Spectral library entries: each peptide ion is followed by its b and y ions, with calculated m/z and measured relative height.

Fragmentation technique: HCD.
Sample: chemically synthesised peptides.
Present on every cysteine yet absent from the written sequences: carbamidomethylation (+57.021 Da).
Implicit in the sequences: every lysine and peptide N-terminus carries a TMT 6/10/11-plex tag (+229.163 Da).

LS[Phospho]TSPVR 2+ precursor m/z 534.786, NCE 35
175.119 Th / 1000 "y(1)"
371.240 Th / 380 "y(3)"
559.320 Th / 380 "y(5)"
343.254 Th / 260 "b(1)"
698.332 Th / 110 "b(4)"
894.453 Th / 110 "b(6)"
458.272 Th / 90 "y(4)"
510.253 Th / 60 "b(2)"

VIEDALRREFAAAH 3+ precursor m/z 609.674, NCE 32
156.077 Th / 1000 "y(1)"
571.315 Th / 780 "y(10)²⁺"
686.392 Th / 460 "b(4)"
628.828 Th / 140 "y(11)²⁺"
800.954 Th / 80 "b(12)²⁺"
227.114 Th / 60 "y(2)"
757.429 Th / 60 "b(5)"
329.239 Th / 50 "b(1)"
513.811 Th / 30 "b(7)²⁺"
516.257 Th / 30 "y(5)"
591.861 Th / 30 "b(8)²⁺"
369.188 Th / 20 "y(4)"
656.383 Th / 20 "b(9)²⁺"
729.917 Th / 20 "b(10)²⁺"
749.892 Th / 20 "y(13)²⁺"
298.151 Th / 10 "y(3)"
442.323 Th / 10 "b(2)"
479.254 Th / 10 "y(8)²⁺"
645.299 Th / 10 "y(6)"

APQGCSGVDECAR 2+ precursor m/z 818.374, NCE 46
535.229 Th / 1000 "y(4)"
301.207 Th / 940 "b(1)"
175.119 Th / 890 "y(1)"
406.187 Th / 490 "y(3)"
1110.430 Th / 220 "y(10)"
246.156 Th / 180 "y(2)"
526.319 Th / 170 "b(3)"
1335.542 Th / 150 "y(12)"
806.346 Th / 140 "y(7)"
887.424 Th / 140 "b(7)"
893.378 Th / 120 "y(8)"
583.340 Th / 110 "b(4)"
1053.409 Th / 110 "y(9)"
650.256 Th / 100 "y(5)"
743.371 Th / 90 "b(5)"
1101.520 Th / 70 "b(9)"

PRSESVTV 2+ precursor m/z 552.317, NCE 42
393.719 Th / 1000 "b(5)²⁺"
219.134 Th / 640 "y(2)"
350.203 Th / 520 "b(4)²⁺"
786.431 Th / 430 "b(5)"
443.253 Th / 320 "b(6)²⁺"
118.086 Th / 220 "y(1)"
699.399 Th / 200 "b(4)"
493.777 Th / 190 "b(7)²⁺"
885.499 Th / 130 "b(6)"
570.356 Th / 30 "b(3)"
986.547 Th / 20 "b(7)"

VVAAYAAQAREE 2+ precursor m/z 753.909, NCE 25
329.239 Th / 1000 "b(1)"
680.383 Th / 650 "b(11)²⁺"
1178.580 Th / 650 "y(11)"
428.307 Th / 480 "b(2)"
615.861 Th / 400 "b(10)²⁺"
1079.512 Th / 330 "y(10)"
499.344 Th / 320 "b(3)"
570.381 Th / 320 "b(4)"
733.445 Th / 260 "b(5)"
804.482 Th / 230 "b(6)"
937.437 Th / 230 "y(8)"
774.374 Th / 210 "y(7)"
1008.474 Th / 190 "y(9)"
703.337 Th / 170 "y(6)"
1003.577 Th / 150 "b(8)"
875.519 Th / 140 "b(7)"
504.241 Th / 130 "y(4)"
632.300 Th / 120 "y(5)"

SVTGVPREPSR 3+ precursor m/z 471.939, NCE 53
317.202 Th / 1000 "b(1)"
175.119 Th / 920 "y(1)"
359.204 Th / 720 "y(3)"
416.271 Th / 550 "b(2)"
574.340 Th / 440 "b(4)"
517.318 Th / 430 "b(3)"
488.246 Th / 100 "y(4)"
262.151 Th / 90 "y(2)"
371.204 Th / 70 "y(6)²⁺"
673.408 Th / 50 "b(5)"
463.785 Th / 30 "b(7)²⁺"
741.400 Th / 20 "y(6)"
180.106 Th / 10 "y(3)²⁺"
322.677 Th / 10 "y(5)²⁺"
449.249 Th / 10 "y(8)²⁺"

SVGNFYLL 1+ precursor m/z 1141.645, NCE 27
897.467 Th / 1000 "b(6)"
1010.551 Th / 940 "b(7)"
734.403 Th / 660 "b(5)"
587.335 Th / 370 "b(4)"
416.271 Th / 330 "b(2)"
317.202 Th / 160 "b(1)"
473.292 Th / 120 "b(3)"
825.451 Th / 30 "y(7)"

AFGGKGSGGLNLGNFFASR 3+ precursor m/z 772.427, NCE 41
175.119 Th / 1000 "y(1)"
301.207 Th / 950 "b(1)"
702.904 Th / 900 "b(11)²⁺"
589.340 Th / 500 "b(9)²⁺"
645.882 Th / 290 "b(10)²⁺"
448.276 Th / 280 "b(2)"
798.389 Th / 280 "y(7)"
480.257 Th / 260 "y(4)"
562.319 Th / 190 "b(4)"
1252.643 Th / 190 "y(12)"
262.151 Th / 180 "y(2)"
911.473 Th / 160 "y(8)"
1396.697 Th / 160 "y(14)"
787.956 Th / 150 "b(13)²⁺"
1025.516 Th / 150 "y(9)"
627.325 Th / 140 "y(5)"
844.978 Th / 130 "b(14)²⁺"
333.188 Th / 120 "y(3)"
460.292 Th / 120 "b(5)²⁺"
1195.622 Th / 120 "y(11)"
505.297 Th / 110 "b(3)"
560.829 Th / 100 "b(8)²⁺"
532.319 Th / 90 "b(7)²⁺"
877.481 Th / 90 "y(15)²⁺"
1339.675 Th / 90 "y(13)"
759.446 Th / 80 "b(12)²⁺"
1008.037 Th / 80 "y(18)²⁺"
1138.600 Th / 80 "y(10)"

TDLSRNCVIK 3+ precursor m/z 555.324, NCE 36
609.863 Th / 1000 "y(8)²⁺"
489.360 Th / 840 "y(2)"
376.276 Th / 690 "y(1)"
446.245 Th / 660 "b(2)"
588.428 Th / 250 "y(3)"
559.329 Th / 210 "b(3)"
401.735 Th / 200 "b(5)²⁺"
862.502 Th / 190 "y(5)"
646.361 Th / 180 "b(4)"
644.848 Th / 160 "b(9)²⁺"
667.377 Th / 160 "y(9)²⁺"
748.459 Th / 140 "y(4)"
588.306 Th / 130 "b(8)²⁺"
538.771 Th / 110 "b(7)²⁺"
458.756 Th / 100 "b(6)²⁺"
331.218 Th / 70 "b(1)"
553.321 Th / 50 "y(7)²⁺"
1288.688 Th / 40 "b(9)"
509.805 Th / 30 "y(6)²⁺"
802.462 Th / 30 "b(5)"
1175.604 Th / 20 "b(8)"

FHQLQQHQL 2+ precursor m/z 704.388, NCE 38
642.356 Th / 1000 "b(3)"
883.499 Th / 850 "b(5)"
442.253 Th / 800 "b(5)²⁺"
514.298 Th / 720 "b(2)"
1011.557 Th / 710 "b(6)"
755.440 Th / 690 "b(4)"
506.282 Th / 590 "b(6)²⁺"
377.239 Th / 460 "b(1)"
397.219 Th / 430 "y(3)"
574.812 Th / 410 "b(7)²⁺"
378.224 Th / 360 "b(4)²⁺"
638.841 Th / 230 "b(8)²⁺"
260.160 Th / 160 "y(2)"
1148.616 Th / 60 "b(7)"
132.102 Th / 50 "y(1)"
766.421 Th / 50 "y(6)"
653.337 Th / 40 "y(5)"
525.278 Th / 30 "y(4)"
1031.538 Th / 30 "y(8)"
894.479 Th / 10 "y(7)"

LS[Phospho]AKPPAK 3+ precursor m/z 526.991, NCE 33
469.777 Th / 1000 "b(4)²⁺"
641.418 Th / 390 "y(4)"
535.360 Th / 330 "y(6)²⁺"
499.842 Th / 100 "y(5)²⁺"
321.213 Th / 90 "y(4)²⁺"
343.254 Th / 70 "b(1)"
544.366 Th / 60 "y(3)"
510.253 Th / 40 "b(2)"
376.276 Th / 30 "y(1)"
272.686 Th / 20 "y(3)²⁺"
447.313 Th / 20 "y(2)"
518.304 Th / 20 "b(5)²⁺"
618.859 Th / 20 "y(7)²⁺"